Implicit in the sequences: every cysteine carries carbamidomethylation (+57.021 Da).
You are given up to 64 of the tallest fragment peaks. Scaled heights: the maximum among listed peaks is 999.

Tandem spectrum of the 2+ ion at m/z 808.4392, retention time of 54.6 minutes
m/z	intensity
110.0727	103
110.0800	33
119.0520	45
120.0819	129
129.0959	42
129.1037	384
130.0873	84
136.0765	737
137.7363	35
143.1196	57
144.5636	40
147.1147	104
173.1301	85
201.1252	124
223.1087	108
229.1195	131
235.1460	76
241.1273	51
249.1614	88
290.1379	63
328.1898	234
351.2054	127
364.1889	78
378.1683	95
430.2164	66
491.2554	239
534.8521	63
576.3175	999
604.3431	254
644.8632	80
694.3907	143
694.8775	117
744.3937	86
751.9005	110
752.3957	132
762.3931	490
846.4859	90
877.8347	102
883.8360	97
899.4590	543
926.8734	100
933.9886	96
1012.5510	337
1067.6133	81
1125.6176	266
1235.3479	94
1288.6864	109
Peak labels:
147.1147: y_1
351.2054: y_3
576.3175: y_5
762.3931: y_6
899.4590: y_7
1012.5510: y_8
1125.6176: y_9
1288.6864: y_10
644.8632: y_10²⁺
694.3907: y_11²⁺
751.9005: y_12²⁺
229.1195: b_2
328.1898: b_3
491.2554: b_4
604.3431: b_5
129.1037: y_1-H2O
130.0873: y_1-NH3
201.1252: a_2
378.1683: int. DVY
110.0727: Imm-H
120.0819: Imm-F
136.0765: Imm-Y
752.3957: y_12²⁺ isotope
Interpretation: LDVYLIHWPQGFK [99%]
Molecular formula: C80H114N18O18
Calculated mass: 1614.8558 Da
Matched intensity: 77%
Bond coverage: 10 of 12
Measured neutral mass: 1614.864 Da
Residues whose order the peaks leave open: P9-Q10, G11-F12

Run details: Species sampled: Homo sapiens. How were the ions fragmented? By HCD.